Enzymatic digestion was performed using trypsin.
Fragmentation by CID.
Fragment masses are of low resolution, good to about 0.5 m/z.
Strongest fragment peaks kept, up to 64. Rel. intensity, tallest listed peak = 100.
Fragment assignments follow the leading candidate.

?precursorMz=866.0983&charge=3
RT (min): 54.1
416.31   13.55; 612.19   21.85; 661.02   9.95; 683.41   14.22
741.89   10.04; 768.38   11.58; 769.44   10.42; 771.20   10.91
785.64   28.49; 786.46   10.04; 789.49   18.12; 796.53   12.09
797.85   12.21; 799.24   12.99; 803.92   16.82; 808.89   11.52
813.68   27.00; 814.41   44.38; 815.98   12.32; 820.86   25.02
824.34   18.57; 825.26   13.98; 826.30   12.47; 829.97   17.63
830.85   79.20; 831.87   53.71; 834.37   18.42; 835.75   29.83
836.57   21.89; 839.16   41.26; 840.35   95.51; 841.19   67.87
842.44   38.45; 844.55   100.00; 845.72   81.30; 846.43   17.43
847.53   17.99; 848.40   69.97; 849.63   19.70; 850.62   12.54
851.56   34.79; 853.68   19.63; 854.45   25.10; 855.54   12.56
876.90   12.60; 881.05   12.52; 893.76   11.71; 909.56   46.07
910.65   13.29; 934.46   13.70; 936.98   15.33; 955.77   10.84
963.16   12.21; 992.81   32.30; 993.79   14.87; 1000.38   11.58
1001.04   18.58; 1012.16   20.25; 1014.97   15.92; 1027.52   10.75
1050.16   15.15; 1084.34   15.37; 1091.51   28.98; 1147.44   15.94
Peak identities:
y3: 416.31
y5: 612.19
y9: 1027.52
y14++: 844.55
b5: 683.41
b7: 909.56
b13++: 813.68
b16++: 992.81
b19++: 1147.44
b7 13C: 910.65
Sequence: (+57.02)-LRNIELIC(+57.02)QENEGENDPVLQR
Confidence: 30%